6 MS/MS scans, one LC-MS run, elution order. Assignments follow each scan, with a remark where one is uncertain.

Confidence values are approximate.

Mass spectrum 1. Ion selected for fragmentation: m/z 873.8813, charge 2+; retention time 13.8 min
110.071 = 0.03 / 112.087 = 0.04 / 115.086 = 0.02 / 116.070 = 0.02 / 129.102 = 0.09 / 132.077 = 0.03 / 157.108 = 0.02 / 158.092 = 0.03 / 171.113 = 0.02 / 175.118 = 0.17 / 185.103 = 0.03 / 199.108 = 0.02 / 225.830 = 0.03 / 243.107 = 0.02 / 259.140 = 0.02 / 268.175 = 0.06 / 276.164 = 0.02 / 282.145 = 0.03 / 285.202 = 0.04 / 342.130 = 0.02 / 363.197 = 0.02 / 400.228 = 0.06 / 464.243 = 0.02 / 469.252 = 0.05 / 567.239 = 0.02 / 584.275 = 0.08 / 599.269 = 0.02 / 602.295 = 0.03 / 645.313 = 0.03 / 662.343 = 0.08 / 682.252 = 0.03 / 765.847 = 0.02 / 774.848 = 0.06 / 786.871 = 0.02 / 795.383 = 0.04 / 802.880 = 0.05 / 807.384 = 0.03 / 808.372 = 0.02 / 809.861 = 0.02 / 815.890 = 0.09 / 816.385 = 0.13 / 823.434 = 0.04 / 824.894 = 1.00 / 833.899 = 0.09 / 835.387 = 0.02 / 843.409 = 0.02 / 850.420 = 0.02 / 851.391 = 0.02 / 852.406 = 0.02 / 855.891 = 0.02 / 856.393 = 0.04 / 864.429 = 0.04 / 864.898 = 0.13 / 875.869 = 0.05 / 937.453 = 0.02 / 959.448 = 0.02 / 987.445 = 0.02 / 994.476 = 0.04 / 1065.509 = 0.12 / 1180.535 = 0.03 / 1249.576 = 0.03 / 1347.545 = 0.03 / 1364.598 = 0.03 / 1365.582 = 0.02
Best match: KRDS(+79.97)DAGSSTPTTSTR (prob. 0.99)
Mass error: -5.8 ppm; Protein match: SWI/SNF-related matrix-associated actin-dependent regulator of chromatin subfamily A member 4 (SMARCA4, P51532)
Labelled peaks: 175.118 (y1), 276.164 (y2), 363.197 (y3), 464.243 (y4), 662.343 (y6), 850.420 (y8), 937.453 (y9), 994.476 (y10), 1065.509 (y11), 1180.535 (y12), 1347.545 (y13), 285.202 (b2), 400.228 (b3), 682.252 (b5), 157.108 (y1-H2O), 158.092 (y1-NH3), 259.140 (y2-NH3), 645.313 (y6-NH3), 268.175 (b2-NH3), 469.252 (b4-H3PO4), 584.275 (b5-H3PO4), 987.445 (b10-H3PO4), 824.894 (p-H3PO4^2), 171.113 (int. TP-CO), 199.108 (int. TP), 112.087 (immonium R-NH3)

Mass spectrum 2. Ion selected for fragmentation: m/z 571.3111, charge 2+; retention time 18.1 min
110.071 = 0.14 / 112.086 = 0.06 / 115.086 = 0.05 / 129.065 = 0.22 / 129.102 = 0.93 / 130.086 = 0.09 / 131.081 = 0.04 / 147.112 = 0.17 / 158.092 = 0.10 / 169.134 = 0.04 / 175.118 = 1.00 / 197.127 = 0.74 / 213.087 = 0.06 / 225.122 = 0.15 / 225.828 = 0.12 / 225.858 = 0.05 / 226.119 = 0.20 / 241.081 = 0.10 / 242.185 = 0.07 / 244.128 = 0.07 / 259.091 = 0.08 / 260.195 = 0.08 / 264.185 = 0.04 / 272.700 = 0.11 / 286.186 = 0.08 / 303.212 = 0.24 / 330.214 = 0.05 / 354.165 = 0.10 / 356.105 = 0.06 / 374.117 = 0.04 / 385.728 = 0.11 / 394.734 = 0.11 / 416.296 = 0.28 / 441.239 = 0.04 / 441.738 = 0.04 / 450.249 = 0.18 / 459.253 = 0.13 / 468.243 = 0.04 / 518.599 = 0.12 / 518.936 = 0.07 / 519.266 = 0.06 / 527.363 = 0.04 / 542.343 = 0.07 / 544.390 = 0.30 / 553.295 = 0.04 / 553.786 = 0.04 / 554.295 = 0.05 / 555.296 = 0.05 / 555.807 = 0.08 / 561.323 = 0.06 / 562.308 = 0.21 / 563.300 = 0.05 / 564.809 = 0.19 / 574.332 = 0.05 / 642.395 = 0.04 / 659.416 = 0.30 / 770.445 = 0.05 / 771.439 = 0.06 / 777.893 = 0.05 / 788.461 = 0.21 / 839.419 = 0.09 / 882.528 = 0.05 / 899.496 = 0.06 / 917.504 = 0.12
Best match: (-18.01)-EIEEDKLKR (prob. 0.75); alternatively something unlisted (prob. 0.25)
Labelled peaks: 175.118 (y1), 303.212 (y2), 416.296 (y3), 544.390 (y4), 272.700 (y4^2), 659.416 (y5), 330.214 (y5^2), 788.461 (y6), 394.734 (y6^2), 917.504 (y7), 459.253 (y7^2), 225.122 (b2), 354.165 (b3), 839.419 (b7), 158.092 (y1-NH3), 286.186 (y2-NH3), 527.363 (y4-NH3), 264.185 (y4-NH3^2), 642.395 (y5-NH3), 770.445 (y6-H2O), 771.439 (y6-NH3), 385.728 (y6-H2O^2), 899.496 (y7-H2O), 450.249 (y7-H2O^2), 197.127 (a2), 562.308 (p-H2O^2), 241.081 (int. EE-H2O), 242.185 (int. KL), 244.128 (int. DK), 259.091 (int. EE), 356.105 (int. EED-H2O), 374.117 (int. EED), 112.086 (immonium R-NH3)

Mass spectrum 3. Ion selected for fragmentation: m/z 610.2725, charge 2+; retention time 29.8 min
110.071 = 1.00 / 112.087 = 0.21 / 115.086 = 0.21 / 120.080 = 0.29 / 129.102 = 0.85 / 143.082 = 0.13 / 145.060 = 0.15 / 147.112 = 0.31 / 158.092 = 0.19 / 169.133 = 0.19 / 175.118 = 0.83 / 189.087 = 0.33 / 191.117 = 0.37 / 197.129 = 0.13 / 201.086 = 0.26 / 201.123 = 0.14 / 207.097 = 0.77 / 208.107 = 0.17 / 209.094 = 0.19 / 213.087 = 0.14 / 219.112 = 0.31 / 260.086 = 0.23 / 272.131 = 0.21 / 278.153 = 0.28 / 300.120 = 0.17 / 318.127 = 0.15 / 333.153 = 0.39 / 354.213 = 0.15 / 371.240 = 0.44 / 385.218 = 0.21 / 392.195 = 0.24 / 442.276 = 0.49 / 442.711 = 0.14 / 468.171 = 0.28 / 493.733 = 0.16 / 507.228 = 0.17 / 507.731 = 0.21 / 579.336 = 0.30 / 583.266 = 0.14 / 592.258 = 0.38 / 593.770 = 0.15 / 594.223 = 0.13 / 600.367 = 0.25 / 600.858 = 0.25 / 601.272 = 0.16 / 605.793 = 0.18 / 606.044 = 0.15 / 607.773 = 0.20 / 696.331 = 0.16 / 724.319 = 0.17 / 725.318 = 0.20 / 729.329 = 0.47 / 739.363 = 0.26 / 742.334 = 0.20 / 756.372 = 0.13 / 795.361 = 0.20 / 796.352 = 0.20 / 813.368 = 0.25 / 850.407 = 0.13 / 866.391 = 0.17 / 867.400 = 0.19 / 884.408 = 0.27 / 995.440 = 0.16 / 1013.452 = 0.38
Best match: QPSGDSGLAAETS (prob. 0.90)
Mass error: -4.9 ppm; Protein match: B-cell CLL/lymphoma 7 protein family member A (BCL7A, Q4VC05)
Labelled peaks: 207.097 (y2), 742.334 (b8), 813.368 (b9), 884.408 (b10), 1013.452 (b11), 189.087 (y2-H2O), 318.127 (y3-H2O), 208.107 (b2-H2O), 209.094 (b2-NH3), 468.171 (b5-NH3), 724.319 (b8-H2O), 795.361 (b9-H2O), 796.352 (b9-NH3), 866.391 (b10-H2O), 995.440 (b11-H2O), 601.272 (p-H2O^2), 260.086 (int. SGD), 867.400 (b10-H2O+i)

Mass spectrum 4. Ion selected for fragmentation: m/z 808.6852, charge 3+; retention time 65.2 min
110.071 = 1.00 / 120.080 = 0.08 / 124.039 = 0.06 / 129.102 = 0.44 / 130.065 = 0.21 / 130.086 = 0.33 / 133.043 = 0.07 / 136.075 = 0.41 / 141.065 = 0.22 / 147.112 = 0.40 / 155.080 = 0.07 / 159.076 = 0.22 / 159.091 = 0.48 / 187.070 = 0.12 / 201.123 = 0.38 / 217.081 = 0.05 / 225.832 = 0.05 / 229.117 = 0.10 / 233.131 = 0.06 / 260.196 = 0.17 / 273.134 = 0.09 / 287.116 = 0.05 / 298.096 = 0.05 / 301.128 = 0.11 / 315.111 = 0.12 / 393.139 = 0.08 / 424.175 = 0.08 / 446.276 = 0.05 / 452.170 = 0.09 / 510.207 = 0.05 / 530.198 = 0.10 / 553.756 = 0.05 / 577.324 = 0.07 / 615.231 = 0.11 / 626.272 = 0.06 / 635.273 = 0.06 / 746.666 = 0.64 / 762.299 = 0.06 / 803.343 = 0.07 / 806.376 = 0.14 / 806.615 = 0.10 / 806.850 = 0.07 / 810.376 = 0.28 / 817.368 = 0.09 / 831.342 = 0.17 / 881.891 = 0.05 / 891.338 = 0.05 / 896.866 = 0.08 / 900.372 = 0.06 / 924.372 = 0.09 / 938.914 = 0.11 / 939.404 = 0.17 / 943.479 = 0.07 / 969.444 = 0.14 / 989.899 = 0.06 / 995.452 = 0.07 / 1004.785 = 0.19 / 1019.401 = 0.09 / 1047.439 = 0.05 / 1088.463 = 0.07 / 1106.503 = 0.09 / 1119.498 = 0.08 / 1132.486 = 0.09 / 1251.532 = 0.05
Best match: GEPGC(+57.02)HYFEQLHYNDMWLK (prob. 0.90)
Mass error: -5.2 ppm; Protein match: Protein polybromo-1 (PBRM1, Q86U86)
Labelled peaks: 147.112 (y1), 260.196 (y2), 446.276 (y3), 577.324 (y4), 806.376 (y6), 969.444 (y7), 1106.503 (y8), 553.756 (y8^2), 1119.498 (y17^2), 746.666 (y17^3), 187.070 (b2), 924.372 (b15^2), 989.899 (b16^2), 129.102 (y1-H2O), 130.086 (y1-NH3), 530.198 (b9-H2O^2), 159.076 (a2), 155.080 (int. PG), 273.134 (int. HY-CO), 298.096 (int. C(+57.02)H), 301.128 (int. HY), 315.111 (int. PGC(+57.02)), 393.139 (int. YND), 452.170 (int. PGC(+57.02)H), 615.231 (int. PGC(+57.02)HY), 762.299 (int. PGC(+57.02)HYF), 110.071 (immonium H), 120.080 (immonium F), 133.043 (immonium C(cam)), 136.075 (immonium Y), 159.091 (immonium W)

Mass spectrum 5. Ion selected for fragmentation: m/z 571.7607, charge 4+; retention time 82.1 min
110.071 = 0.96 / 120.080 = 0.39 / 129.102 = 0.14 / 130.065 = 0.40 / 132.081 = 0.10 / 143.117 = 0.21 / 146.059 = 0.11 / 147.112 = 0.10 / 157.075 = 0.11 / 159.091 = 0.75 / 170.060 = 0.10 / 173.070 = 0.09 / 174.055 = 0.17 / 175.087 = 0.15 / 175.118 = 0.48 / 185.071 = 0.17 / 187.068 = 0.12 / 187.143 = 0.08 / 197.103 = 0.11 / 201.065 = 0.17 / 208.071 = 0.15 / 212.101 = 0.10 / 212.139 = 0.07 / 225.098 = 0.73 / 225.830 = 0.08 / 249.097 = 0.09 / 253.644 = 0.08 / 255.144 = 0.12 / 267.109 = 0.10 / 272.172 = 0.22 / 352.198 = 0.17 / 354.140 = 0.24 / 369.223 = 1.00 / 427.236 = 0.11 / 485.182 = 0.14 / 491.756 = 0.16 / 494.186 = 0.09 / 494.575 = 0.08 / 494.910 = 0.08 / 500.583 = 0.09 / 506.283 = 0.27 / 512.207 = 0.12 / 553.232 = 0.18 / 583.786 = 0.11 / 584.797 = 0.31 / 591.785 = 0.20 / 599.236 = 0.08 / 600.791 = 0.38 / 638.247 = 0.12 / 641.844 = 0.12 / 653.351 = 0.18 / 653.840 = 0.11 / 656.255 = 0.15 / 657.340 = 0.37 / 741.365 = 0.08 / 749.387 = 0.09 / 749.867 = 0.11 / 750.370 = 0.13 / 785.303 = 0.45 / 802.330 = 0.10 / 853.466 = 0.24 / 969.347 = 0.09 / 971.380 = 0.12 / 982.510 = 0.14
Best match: SHEGTSGEWIW(+31.99)ESLFHPPR (prob. 0.90)
Mass error: -9.1 ppm; Protein match: AT-rich interactive domain-containing protein 2 (ARID2, Q68CP9)
Labelled peaks: 175.118 (y1), 272.172 (y2), 369.223 (y3), 506.283 (y4), 253.644 (y4^2), 653.351 (y5), 853.466 (y7), 427.236 (y7^2), 982.510 (y8), 491.756 (y8^2), 600.791 (y9^2), 657.340 (y10^2), 750.370 (y11^2), 500.583 (y11^3), 225.098 (b2), 354.140 (b3), 512.207 (b5), 599.236 (b6), 656.255 (b7), 785.303 (b8), 971.380 (b9), 255.144 (y2-NH3), 352.198 (y3-NH3), 591.785 (y9-H2O^2), 741.365 (y11-H2O^2), 638.247 (b7-H2O), 197.103 (a2), 249.097 (int. HE-H2O), 267.109 (int. HE), 110.071 (immonium H), 120.080 (immonium F), 159.091 (immonium W)

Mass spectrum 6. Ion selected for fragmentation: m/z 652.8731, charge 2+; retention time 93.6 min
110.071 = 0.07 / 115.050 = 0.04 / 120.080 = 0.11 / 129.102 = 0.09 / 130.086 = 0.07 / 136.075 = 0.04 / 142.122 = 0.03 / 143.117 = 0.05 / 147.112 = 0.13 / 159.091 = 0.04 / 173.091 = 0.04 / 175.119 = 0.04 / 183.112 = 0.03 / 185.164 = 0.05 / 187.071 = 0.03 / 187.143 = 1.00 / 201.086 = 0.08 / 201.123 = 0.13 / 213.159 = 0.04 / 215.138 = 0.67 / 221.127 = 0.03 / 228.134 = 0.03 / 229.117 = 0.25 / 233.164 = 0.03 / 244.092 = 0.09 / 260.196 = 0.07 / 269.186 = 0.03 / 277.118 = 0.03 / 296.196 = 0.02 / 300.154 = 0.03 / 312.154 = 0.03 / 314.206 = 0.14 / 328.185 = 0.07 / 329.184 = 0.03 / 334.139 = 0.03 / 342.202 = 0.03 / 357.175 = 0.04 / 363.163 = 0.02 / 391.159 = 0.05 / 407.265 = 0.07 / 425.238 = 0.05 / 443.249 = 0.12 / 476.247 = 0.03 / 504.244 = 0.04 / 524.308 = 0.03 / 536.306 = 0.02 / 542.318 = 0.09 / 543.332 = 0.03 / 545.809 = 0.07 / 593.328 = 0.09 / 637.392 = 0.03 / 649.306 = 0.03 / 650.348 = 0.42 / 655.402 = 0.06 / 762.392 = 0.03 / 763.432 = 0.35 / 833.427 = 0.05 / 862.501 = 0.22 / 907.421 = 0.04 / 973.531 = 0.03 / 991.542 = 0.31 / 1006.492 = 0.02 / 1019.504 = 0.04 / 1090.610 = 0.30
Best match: TLVEVLGGEFLK (prob. 0.99)
Mass error: -5.4 ppm; Protein match: Importin subunit beta-1 (KPNB1, Q14974)
Labelled peaks: 147.112 (y1), 260.196 (y2), 407.265 (y3), 536.306 (y4), 593.328 (y5), 650.348 (y6), 763.432 (y7), 862.501 (y8), 991.542 (y9), 1090.610 (y10), 545.809 (y10^2), 215.138 (b2), 314.206 (b3), 443.249 (b4), 542.318 (b5), 655.402 (b6), 129.102 (y1-H2O), 130.086 (y1-NH3), 973.531 (y9-H2O), 296.196 (b3-H2O), 425.238 (b4-H2O), 524.308 (b5-H2O), 637.392 (b6-H2O), 187.143 (a2), 115.050 (int. GG), 185.164 (int. LV-CO), 187.071 (int. GE), 201.123 (int. VE-CO), 213.159 (int. LV), 228.134 (int. LGG), 229.117 (int. VE), 244.092 (int. GGE), 277.118 (int. EF), 328.185 (int. VEV), 334.139 (int. GEF), 342.202 (int. LVE), 357.175 (int. LGGE), 391.159 (int. GGEF), 120.080 (immonium F)

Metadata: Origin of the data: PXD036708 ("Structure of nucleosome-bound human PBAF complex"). The sample originates from Homo sapiens. The sample: strain: Expi293F; material: purified recombinant PBAF complex bound to acetylated nucleosome; treatment: DSS cross-linking with ADP-BeF3. The protein sample was treated with trypsin for digestion. The spectra come from Q Exactive, and fragmentation was by HCD.